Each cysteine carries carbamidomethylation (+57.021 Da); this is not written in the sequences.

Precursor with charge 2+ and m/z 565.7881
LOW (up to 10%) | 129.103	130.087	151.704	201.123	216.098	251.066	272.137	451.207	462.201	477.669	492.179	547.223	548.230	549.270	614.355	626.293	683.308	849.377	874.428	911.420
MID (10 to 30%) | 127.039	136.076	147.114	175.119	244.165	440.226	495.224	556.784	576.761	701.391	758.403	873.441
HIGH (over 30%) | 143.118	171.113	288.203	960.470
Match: GLSDGSGLAEPK
ID confidence: near certain
Mods: none
Molecular formula: C47H79N13O19
Monoisotopic mass: 1129.5615 Da
Mass error: +0.1 ppm
Bonds covered: 7 of 11
Protein match: glucan 1,4-alpha-glucosidase (AO090003000321, Q2ULP9)
Position in protein: 124-135
Observed mass: 1129.562 Da
Stretches of unproven order: G1-L2, G7-E10
Annotated peaks:
  129.103 y1-18
  130.087 y1-17
  143.118 a2
  147.114 y1
  171.113 b2
  201.123 LS internal
  244.165 y2
  556.784 prec-18^2+
  614.355 y6
  701.391 y7
  758.403 y8
  873.441 y9
  960.470 y10

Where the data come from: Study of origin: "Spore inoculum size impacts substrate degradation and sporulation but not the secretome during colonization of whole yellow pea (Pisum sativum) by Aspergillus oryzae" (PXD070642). The study's record names Lathyrus oleraceus and Aspergillus oryzae RIB40. Sample details: material: aqueous extract of colonized pea; time: 7 days; medium: whole yellow pea (solid-state fermentation). The protease here was trypsin. The experiment used Orbitrap Exploris 480 as its mass spectrometer.